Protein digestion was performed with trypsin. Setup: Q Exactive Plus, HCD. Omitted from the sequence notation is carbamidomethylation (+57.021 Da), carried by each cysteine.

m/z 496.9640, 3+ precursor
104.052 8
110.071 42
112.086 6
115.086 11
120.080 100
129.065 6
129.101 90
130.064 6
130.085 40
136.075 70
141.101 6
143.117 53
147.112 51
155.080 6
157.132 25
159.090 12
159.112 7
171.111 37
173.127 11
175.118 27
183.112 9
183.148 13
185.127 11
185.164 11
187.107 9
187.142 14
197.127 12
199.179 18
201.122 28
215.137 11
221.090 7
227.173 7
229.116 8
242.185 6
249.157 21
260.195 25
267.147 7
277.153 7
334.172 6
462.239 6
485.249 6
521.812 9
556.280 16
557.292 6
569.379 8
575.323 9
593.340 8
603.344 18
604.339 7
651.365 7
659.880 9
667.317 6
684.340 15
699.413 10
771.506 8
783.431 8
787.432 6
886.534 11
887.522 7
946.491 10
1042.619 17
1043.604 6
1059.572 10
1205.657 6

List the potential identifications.
#1 VALYGVDRLIELK	secure

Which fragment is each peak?
129.101 y1-H2O
136.075 imm(Y)
143.117 a2
147.112 y1
130.085 y1-NH3
171.111 b2
260.195 y2
603.344 b6
1042.619 y9
886.534 y7
521.812 y9 2+
659.880 y11 2+
771.506 y6
651.365 y11-NH3 2+
112.086 imm(R-NH3)
242.185 y2-H2O
334.172 internal LYG

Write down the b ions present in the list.
b2 and b6.

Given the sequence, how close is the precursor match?
The mass error is -0.7 ppm, as the calculated m/z is 496.9643.

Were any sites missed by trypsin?
The peptide has 1, after R8.